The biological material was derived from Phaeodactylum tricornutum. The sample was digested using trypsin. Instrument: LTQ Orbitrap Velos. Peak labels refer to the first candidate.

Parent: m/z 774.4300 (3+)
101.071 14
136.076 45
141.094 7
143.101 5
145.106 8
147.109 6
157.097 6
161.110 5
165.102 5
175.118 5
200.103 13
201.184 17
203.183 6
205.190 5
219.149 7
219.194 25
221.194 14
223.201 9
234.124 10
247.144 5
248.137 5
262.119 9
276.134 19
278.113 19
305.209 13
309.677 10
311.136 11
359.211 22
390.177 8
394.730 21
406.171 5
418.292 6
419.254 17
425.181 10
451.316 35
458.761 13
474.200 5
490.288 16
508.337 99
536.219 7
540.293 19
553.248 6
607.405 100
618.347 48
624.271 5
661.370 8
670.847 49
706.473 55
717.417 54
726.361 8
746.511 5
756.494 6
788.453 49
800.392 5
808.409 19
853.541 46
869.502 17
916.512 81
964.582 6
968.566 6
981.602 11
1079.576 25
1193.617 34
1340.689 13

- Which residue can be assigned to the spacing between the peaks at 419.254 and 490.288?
  The spacing comes out at 71.034. That corresponds to alanine (A), residue mass 71.037.

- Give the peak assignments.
  y1 +K[+304.2054] (451.316); y2 +G (508.337); y3 +V (607.405); y4 +V (706.473); y5 +F (853.541); y6 +Q (981.602); b1 +[+304.2054]-N (419.254); b2 +A (490.288); b3 +Q (618.347); b4 +V (717.417); b5 +A (788.453); b6 +Q (916.512); b7 +Y (1079.576); b8 +N (1193.617); b9 +F (1340.689); int VG (157.097); int AQ (200.103); int FV-CO (219.149); int NF-CO (234.124); int FV (247.144); int FQ-CO (248.137); int NF (262.119); int FQ (276.134); int YN (278.113); int NFQ (390.177); int QYN (406.171); int YNF (425.181); immonium Q (101.071); immonium Y (136.076); intact tag (305.209)

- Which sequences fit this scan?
  [+304.2054]-NAQVAQYNFQFVVGK[+304.2054]
Confidence: 99%
Next best: none in contention

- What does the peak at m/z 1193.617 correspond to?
  m/z 1193.617 is due to b8, that is, the first 8 residues (NAQVAQYN), charge 1+.

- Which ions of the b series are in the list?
  b1, b2, b3, b4, b5, b6, b7, b8 and b9.

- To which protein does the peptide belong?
  threonine--tRNA ligase (PTTT1_LOCUS45069, A0A8J9SDB7), residues 351 to 365.

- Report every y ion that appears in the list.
  y1, y2, y3, y4, y5 and y6.